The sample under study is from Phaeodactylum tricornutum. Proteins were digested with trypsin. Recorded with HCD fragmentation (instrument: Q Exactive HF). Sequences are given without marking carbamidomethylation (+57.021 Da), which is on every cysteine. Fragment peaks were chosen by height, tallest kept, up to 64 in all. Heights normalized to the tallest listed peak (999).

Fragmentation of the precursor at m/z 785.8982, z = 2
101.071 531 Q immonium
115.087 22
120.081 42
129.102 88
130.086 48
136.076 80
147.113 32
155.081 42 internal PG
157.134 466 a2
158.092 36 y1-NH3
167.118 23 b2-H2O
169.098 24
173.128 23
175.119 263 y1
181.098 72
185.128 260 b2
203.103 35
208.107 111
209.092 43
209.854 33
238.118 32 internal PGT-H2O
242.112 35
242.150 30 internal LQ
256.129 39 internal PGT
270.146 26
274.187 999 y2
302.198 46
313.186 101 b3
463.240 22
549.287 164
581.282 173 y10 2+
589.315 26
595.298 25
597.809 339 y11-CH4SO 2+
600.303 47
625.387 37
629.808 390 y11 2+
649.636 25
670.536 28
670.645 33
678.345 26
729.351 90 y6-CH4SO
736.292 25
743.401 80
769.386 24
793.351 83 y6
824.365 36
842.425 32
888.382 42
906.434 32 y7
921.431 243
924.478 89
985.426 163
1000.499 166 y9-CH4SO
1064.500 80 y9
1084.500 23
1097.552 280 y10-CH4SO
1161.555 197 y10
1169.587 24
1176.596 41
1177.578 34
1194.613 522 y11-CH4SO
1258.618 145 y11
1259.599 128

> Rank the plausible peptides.
1) ALQPPGTLEM[Oxidation]QDVR	almost certain, 99%

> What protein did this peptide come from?
Pyruvate kinase (PTTT1_LOCUS31944, A0A8J9SCH0), residues 2 to 15.